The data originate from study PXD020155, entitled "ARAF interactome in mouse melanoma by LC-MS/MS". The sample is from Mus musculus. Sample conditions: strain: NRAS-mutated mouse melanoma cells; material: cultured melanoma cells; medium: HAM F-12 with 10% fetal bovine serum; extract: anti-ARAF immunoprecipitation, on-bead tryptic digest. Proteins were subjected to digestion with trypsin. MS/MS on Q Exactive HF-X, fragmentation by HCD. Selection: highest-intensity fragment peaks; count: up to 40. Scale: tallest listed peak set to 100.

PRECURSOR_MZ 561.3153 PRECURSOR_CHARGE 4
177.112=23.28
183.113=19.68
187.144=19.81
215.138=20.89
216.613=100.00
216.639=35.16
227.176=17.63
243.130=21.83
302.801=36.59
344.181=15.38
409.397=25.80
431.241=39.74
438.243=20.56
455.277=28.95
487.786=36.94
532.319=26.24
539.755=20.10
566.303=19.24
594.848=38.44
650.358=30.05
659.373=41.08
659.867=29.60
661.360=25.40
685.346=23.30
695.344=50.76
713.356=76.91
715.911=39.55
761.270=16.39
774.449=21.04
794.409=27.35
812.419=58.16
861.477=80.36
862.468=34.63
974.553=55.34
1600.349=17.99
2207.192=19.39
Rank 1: EGRLQEVIETLLSLEKQTR (0.99)
Modifications: none
Elemental formula: C96H168N28O33
Calculated mass: 2241.2329 Da
Backbone bonds with an ion: 9 of 18
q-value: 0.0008
Protein match: 26S proteasome non-ATPase regulatory subunit 12 (Psmd12, Q9D8W5)
Protein positions: 37-55
Taxon: Mus musculus
Residues the ladder does not order: E1-E6, T10-L11, K16-R19
Peaks accounted for:
  532.319 y4
  661.360 y5
  774.449 y6
  861.477 y7
  431.241 y7++
  974.553 y8
  487.786 y8++
  594.848 y10++
  659.373 y11++
  715.911 y12++
  713.356 b6
  812.419 b7
  650.358 y11-H2O++
  438.243 b4-H2O
  566.303 b5-H2O
  695.344 b6-H2O
  794.409 b7-H2O
  187.144 TL-CO internal
  215.138 TL internal
  227.176 LL internal
  344.181 IET internal